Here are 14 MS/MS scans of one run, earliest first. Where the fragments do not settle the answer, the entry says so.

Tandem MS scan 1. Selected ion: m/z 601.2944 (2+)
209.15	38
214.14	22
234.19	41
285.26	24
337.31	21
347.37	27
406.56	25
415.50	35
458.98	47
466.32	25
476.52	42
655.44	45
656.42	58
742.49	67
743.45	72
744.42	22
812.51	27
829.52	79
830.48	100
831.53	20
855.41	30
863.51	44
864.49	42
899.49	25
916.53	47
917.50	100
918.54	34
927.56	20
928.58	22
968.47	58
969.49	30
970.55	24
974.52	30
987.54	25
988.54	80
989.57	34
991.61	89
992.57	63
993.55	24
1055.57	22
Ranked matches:
  VNASSSGN[Deamidated]HISK | 75%
Neutral mass: 1200.574 Da
Annotated peaks:
234.19,y2
347.37,y3
656.42,y6
743.45,y7
830.48,y8
917.50,y9
988.54,y10
214.14,b2
285.26,b3
855.41,b9
968.47,b10
1055.57,b11
466.32,y4-H2O
812.51,y8-H2O
899.49,y9-H2O
744.42,y7 M+1
831.53,y8 M+1
918.54,y9 M+1
969.49,b10 M+1
989.57,y10 M+1

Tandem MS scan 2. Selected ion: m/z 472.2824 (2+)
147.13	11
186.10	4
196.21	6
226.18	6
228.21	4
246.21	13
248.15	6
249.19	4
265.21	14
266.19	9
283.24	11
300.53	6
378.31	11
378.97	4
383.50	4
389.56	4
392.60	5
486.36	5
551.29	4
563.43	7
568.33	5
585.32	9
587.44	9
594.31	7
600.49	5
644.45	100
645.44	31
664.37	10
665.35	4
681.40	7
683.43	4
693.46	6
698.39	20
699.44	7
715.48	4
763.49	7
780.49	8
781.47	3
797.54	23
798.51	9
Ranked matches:
  NK[Carbamidomethyl]GEVLVK | 75%
Neutral mass: 942.550 Da
Annotated peaks:
147.13,y1
246.21,y2
587.44,y5
644.45,y6
486.36,b4
585.32,b5
698.39,b6
797.54,b7
228.21,y2-H2O
283.24,b2-NH3
568.33,b5-NH3
681.40,b6-NH3
780.49,b7-NH3
645.44,y6 M+1
699.44,b6 M+1
781.47,b7-NH3 M+1
798.51,b7 M+1

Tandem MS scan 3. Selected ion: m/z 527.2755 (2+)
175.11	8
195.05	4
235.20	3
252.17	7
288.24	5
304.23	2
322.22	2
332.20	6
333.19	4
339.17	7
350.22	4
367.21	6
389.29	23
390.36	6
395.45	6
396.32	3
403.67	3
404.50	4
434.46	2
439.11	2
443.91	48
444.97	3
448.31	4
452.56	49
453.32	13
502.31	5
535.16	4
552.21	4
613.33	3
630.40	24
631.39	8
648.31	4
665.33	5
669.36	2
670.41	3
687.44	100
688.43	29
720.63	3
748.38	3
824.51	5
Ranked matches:
  NN[Deamidated]HGQITIR | 55%
  N[Deamidated]NHGQITIR | 45%
Protein: Large ribosomal subunit protein uL2 (rplB, Q6MJ17) | Protein positions: 44-52 | Neutral mass: 1052.536 Da
Annotated peaks (top candidate):
175.11,y1
288.24,y2
389.29,y3
502.31,y4
630.40,y5
687.44,y6
824.51,y7
367.21,b3
552.21,b5
665.33,b6
613.33,y5-NH3
669.36,y6-H2O
670.41,y6-NH3
350.22,b3-NH3
535.16,b5-NH3
648.31,b6-NH3
748.38,b7-H2O
339.17,a3
390.36,y3 M+1
631.39,y5 M+1
688.43,y6 M+1

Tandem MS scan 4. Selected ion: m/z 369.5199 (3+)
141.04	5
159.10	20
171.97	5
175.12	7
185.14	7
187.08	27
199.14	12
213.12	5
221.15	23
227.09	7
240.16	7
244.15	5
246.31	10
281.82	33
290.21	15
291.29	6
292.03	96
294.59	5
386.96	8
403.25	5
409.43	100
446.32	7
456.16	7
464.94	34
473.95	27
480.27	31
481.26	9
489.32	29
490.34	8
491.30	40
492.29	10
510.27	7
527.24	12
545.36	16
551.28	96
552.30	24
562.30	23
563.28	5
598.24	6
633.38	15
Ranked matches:
  C[Carbamidomethyl]ELAAAMK[Carbamidomethyl]R | 75%
Neutral mass: 1105.538 Da
Annotated peaks:
175.12,y1
491.30,y3
246.31,y3++
562.30,y4
281.82,y4++
633.38,y5
409.43,y7++
473.95,y8++
290.21,b2
403.25,b3
545.36,b5
527.24,b5-H2O
492.29,y3 M+1
563.28,y4 M+1

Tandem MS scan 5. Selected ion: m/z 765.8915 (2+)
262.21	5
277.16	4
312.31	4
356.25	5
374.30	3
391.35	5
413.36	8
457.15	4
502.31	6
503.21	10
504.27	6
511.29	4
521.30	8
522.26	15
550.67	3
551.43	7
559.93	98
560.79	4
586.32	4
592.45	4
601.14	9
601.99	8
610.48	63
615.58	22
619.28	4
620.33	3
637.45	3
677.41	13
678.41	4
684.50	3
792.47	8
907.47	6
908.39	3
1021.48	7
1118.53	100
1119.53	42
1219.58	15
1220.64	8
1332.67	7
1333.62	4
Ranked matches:
  VVLTPNDDTK[Carbamidomethyl]ESR | 65%
Neutral mass: 1529.768 Da
Annotated peaks:
262.21,y2
391.35,y3
677.41,y5
792.47,y6
907.47,y7
1021.48,y8
511.29,y8++
1118.53,y9
559.93,y9++
1219.58,y10
610.48,y10++
1332.67,y11
312.31,b3
413.36,b4
374.30,y3-NH3
502.31,y8-H2O++
678.41,y5 M+1
908.39,y7 M+1
1119.53,y9 M+1
1220.64,y10 M+1
1333.62,y11 M+1

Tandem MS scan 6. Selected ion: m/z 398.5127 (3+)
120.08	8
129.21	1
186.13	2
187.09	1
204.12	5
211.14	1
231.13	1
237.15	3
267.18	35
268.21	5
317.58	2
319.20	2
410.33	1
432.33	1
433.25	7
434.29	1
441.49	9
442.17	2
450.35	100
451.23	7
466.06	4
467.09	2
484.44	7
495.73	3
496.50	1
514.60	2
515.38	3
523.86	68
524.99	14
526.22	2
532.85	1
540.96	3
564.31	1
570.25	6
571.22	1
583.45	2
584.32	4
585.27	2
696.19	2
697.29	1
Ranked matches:
  FFDDVHNN[Deamidated]GK | 98%
Neutral mass: 1192.516 Da | Stretches of unproven order: D3-V5, N7-N8, G9-K10
Annotated peaks:
204.12,y2
433.25,y4
570.25,y5
450.35,y8++
523.86,y9++
495.73,b8++
441.49,y8-H2O++
267.18,a2
434.29,y4 M+1
571.22,y5 M+1

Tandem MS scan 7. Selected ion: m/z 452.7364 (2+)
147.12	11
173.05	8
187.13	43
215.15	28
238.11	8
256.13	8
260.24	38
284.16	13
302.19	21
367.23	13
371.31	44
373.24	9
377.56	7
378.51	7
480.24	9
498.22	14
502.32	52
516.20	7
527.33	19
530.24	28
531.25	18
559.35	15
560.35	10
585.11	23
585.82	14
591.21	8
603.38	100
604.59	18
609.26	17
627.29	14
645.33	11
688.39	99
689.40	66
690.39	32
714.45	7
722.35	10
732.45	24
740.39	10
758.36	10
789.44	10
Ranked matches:
  N[Deamidated]GETLELK | 99%
Protein: DUF2796 domain-containing protein (B9G79_13115, A0A1Z3NAG2) | Protein positions: 158-165 | Neutral mass: 903.458 Da | Stretches of unproven order: none
Annotated peaks:
147.12,y1
260.24,y2
502.32,y4
603.38,y5
732.45,y6
789.44,y7
173.05,b2
516.20,b5
645.33,b6
758.36,b7
714.45,y6-H2O
284.16,b3-H2O
498.22,b5-H2O
627.29,b6-H2O
740.39,b7-H2O
302.19,b3 or y5++

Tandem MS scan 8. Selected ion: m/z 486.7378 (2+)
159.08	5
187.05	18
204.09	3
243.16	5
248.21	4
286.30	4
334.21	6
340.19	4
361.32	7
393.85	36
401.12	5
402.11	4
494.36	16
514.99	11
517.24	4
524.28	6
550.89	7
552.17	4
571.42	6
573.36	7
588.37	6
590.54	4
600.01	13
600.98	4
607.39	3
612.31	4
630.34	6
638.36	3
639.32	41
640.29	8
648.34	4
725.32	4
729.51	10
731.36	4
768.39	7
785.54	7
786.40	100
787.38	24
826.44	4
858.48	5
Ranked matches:
  GEFN[Deamidated]YLTK | 99%
Protein: Small ribosomal subunit protein uS2 (rpsB, Q6MGY6) | Protein positions: 124-131 | Neutral mass: 971.461 Da | Stretches of unproven order: G1-E2
Annotated peaks:
248.21,y2
361.32,y3
524.28,y4
639.32,y5
786.40,y6
393.85,y6++
187.05,b2
334.21,b3
612.31,b5
725.32,b6
826.44,b7
768.39,y6-H2O
159.08,a2
640.29,y5 M+1
787.38,y6 M+1

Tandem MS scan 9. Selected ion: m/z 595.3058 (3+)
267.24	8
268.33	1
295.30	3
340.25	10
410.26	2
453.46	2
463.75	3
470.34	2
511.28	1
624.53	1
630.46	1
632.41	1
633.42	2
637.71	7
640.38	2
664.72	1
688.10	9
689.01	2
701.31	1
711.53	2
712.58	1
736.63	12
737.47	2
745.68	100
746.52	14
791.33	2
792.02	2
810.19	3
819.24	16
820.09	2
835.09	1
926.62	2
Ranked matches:
  FFDTLAYSQAAVHK[Carboxymethyl]K | 65%
  FFDTLAYSQAAVHKK[Carboxymethyl] | 5%
Neutral mass: 1782.896 Da
Annotated peaks (top candidate):
640.38,y5
926.62,y8
463.75,y8++
637.71,y11++
688.10,y12++
745.68,y13++
819.24,y14++
295.30,b2
410.26,b3
736.63,y13-H2O++
810.19,y14-H2O++
267.24,a2

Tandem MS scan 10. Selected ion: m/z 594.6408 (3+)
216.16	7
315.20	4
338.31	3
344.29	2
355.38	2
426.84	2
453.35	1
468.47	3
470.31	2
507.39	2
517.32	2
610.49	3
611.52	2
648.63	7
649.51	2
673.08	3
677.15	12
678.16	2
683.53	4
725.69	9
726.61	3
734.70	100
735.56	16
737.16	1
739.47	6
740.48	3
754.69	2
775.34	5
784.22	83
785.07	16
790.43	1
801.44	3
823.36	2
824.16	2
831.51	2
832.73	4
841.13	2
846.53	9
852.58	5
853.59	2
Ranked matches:
  TNVN[Deamidated]GTENVLEAAIHAK | 80%
  TNVNGTEN[Deamidated]VLEAAIHAK | 15%
Protein: UDP-glucose 4-epimerase (capE, Q6MME2) | Protein positions: 102-118 | Neutral mass: 1780.901 Da
Annotated peaks (top candidate):
468.47,y4
610.49,y6
739.47,y7
852.58,y8
648.63,y12++
677.15,y13++
734.70,y14++
784.22,y15++
841.13,y16++
216.16,b2
315.20,b3
338.31,y3-NH3
725.69,y14-H2O++
611.52,y6 M+1
740.48,y7 M+1
853.59,y8 M+1

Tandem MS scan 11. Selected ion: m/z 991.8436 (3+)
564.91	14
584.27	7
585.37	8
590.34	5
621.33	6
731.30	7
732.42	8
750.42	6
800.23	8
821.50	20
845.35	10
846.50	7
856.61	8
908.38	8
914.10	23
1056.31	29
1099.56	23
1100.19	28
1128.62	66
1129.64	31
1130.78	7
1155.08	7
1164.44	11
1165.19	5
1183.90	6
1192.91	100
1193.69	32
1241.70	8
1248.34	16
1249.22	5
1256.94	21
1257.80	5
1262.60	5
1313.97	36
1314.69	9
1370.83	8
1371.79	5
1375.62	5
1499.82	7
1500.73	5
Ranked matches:
  AYINQGESGENVLVEEIPADLVETAK[Carbamidomethyl]K | 60%
  AYINQGESGENVLVEEIPADLVE[Carbamidomethyl]TAKK | 5%
  AYINQGESGENVLVEEIPADLVETAKK[Carbamidomethyl] | 5%
Neutral mass: 2972.509 Da
Annotated peaks (top candidate):
732.42,y6
1128.62,y10
564.91,y10++
1241.70,y11
621.33,y11++
1370.83,y12
1499.82,y13
750.42,y13++
800.23,y14++
856.61,y15++
1056.31,y19++
1099.56,y20++
1164.44,y21++
1192.91,y22++
1256.94,y23++
1313.97,y24++
914.10,y25+++
590.34,b5
1262.60,b12
1375.62,b13
1155.08,y21-H2O++
845.35,b8-H2O
1129.64,y10 M+1
1371.79,y12 M+1
1500.73,y13 M+1

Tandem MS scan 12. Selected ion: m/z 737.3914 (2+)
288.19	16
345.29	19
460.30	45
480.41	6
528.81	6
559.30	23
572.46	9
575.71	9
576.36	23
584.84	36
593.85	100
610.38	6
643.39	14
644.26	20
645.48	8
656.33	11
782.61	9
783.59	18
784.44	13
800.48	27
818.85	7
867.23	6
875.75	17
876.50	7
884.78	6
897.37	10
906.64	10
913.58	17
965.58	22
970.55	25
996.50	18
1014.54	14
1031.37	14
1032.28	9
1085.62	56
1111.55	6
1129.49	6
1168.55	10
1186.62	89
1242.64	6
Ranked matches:
  TWTN[Deamidated]GLQLVDLGR | 99%
Protein: PLD phosphodiesterase domain-containing protein (B9G79_12495, A0A1Z3NA63) | Protein positions: 246-258 | Neutral mass: 1472.768 Da | Stretches of unproven order: T1-W2, Q7-L8, G12-R13
Annotated peaks:
345.29,y3
460.30,y4
559.30,y5
800.48,y7
913.58,y8
970.55,y9
1085.62,y10
1186.62,y11
593.85,y11++
288.19,b2
1014.54,b9
1129.49,b10
1242.64,b11
584.84,y11-H2O++
656.33,b6-H2O
996.50,b9-H2O
1111.55,b10-H2O

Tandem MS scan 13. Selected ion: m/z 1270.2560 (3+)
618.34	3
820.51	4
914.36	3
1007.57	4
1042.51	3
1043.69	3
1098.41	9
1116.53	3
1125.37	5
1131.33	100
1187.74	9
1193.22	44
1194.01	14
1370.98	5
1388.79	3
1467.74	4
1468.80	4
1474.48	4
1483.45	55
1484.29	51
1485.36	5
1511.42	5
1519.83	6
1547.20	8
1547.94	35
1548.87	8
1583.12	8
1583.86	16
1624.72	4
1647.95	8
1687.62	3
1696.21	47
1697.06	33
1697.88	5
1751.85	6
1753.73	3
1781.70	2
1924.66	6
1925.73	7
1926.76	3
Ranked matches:
  TMWPEAGAPGAFIAVDRN[Deamidated]GDGQITTEDELFGNQGDK | 70%
Neutral mass: 3807.746 Da
Annotated peaks:
618.34,y6
1007.57,y9
1751.85,y16
1098.41,y20++
1370.98,y25++
914.36,y25+++
1483.45,y28++
1547.20,y30++
1583.12,y31++
1696.21,y33++
1131.33,y33+++
1193.22,y34+++
1624.72,b31++
1753.73,b17-NH3

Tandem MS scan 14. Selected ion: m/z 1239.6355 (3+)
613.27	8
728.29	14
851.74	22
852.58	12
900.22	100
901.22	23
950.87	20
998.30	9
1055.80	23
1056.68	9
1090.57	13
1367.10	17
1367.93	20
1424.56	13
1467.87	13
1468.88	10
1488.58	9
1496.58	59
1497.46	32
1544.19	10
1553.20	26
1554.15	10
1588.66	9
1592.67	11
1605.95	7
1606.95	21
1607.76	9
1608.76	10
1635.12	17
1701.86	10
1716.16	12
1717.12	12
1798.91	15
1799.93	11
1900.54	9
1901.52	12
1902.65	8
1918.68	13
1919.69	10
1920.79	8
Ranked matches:
  DAVYYLGSDFSFKLPITPPPFHN[Deamidated]EGNYIVSLSK | 35%
  DAVYYLGSDFSFKLPITPPPFHNEGN[Deamidated]YIVSLSK | 30%
  DAVYYLGSDFSFKLPITPPPFHNEGNYIVSLSK selected as M+1 | 5%
Neutral mass: 3715.885 Da
Annotated peaks (top candidate):
613.27,y11++
1605.95,y14
1367.10,y24++
1424.56,y25++
1496.58,y27++
1553.20,y28++
1635.12,y29++
1090.57,y29+++
1716.16,y30++
1606.95,b14
1592.67,b28++
1798.91,b16-H2O
900.22,y16++ or b16-H2O++
1588.66,b14-H2O or y14-NH3
1607.76,b14 M+1

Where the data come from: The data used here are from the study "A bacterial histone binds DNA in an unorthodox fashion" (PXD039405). Conditions of this sample: organism: Bdellovibrio bacteriovorus; material: cells; extract: sucrose gradient top fraction (soluble cytosolic proteins); method: LTQ Orbitrap Velos, CID, 120 min stepped gradient. The enzyme used for digestion was trypsin. The peptide ions were fragmented by CID. Fragment tolerance: 0.5 m/z.